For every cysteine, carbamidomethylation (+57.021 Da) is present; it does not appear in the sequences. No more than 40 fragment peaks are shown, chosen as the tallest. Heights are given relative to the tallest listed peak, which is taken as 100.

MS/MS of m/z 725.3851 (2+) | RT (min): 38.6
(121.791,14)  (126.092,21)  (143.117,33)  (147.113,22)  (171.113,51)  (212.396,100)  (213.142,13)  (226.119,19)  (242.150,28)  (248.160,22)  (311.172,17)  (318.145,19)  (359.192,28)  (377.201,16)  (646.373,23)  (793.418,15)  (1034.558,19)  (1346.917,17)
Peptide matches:
1) VAASSAK[Acetyl]M[Oxidation]GLVETK	99%
Formula: C61H108N16O22S | Monoisotopic mass: 1448.7545 Da | Mass error: +0.8 ppm | Backbone bonds with an ion: 8 of 13 | Protein's organism: Mus musculus | Measured neutral mass: 1448.756 Da | Order taken from the database: V1-A2, A6-K7, G9-V11
Assigned peaks: 126.09 immonium K(ac)-NH3; 143.12 a2; 147.11 y1; 171.11 b2; 242.15 b3; 248.16 y2; 311.17 b4-H2O; 318.15 internal-K[Acetyl]M[Oxidation]; 359.19 y3-H2O; 377.20 y3; 646.37 y6; 793.42 y7; 1034.56 y9

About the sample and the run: This sample is of Mus musculus origin. Sample details: strain: 3T3-L1; material: differentiating adipocyte cells; extract: acetyl-lysine peptide immunoaffinity enrichment. The sample was digested using trypsin. Measurements were performed with Q Exactive HF as the instrument.